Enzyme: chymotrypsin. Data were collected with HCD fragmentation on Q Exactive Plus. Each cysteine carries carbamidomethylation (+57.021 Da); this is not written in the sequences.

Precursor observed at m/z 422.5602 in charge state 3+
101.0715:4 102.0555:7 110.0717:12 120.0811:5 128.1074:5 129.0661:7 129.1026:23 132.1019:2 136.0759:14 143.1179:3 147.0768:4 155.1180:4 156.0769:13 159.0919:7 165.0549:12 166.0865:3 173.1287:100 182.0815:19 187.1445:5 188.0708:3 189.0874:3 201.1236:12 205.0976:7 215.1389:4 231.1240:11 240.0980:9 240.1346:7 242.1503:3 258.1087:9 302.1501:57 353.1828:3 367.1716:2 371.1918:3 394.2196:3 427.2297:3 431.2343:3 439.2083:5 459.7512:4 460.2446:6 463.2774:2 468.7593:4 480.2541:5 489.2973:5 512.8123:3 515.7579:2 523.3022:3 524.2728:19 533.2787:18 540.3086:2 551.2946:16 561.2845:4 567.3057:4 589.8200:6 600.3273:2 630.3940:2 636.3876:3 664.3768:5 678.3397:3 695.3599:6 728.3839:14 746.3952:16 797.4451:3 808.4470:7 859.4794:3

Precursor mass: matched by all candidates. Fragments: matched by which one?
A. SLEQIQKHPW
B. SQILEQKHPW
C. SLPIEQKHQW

Selected: A, SLEQIQKHPW.

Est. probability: 0.99
What each peak is: 101.0715 -> imm Q; 102.0555 -> imm E; 110.0717 -> imm H; 159.0919 -> imm W; 173.1287 -> a_2; 201.1236 -> b_2; 205.0976 -> y_1; 240.0980 -> int. EQ-18; 242.1503 -> int. QI; 258.1087 -> int. EQ; 302.1501 -> y_2; 353.1828 -> int. LEQ-18; 371.1918 -> int. LEQ; 394.2196 -> int. QKH; 439.2083 -> y_3; 460.2446 -> y_7-17^2+; 468.7593 -> y_7^2+; 524.2728 -> y_8-18^2+; 533.2787 -> y_8^2+; 567.3057 -> y_4; 589.8200 -> y_9^2+; 678.3397 -> y_5-17; 695.3599 -> y_5; 808.4470 -> y_6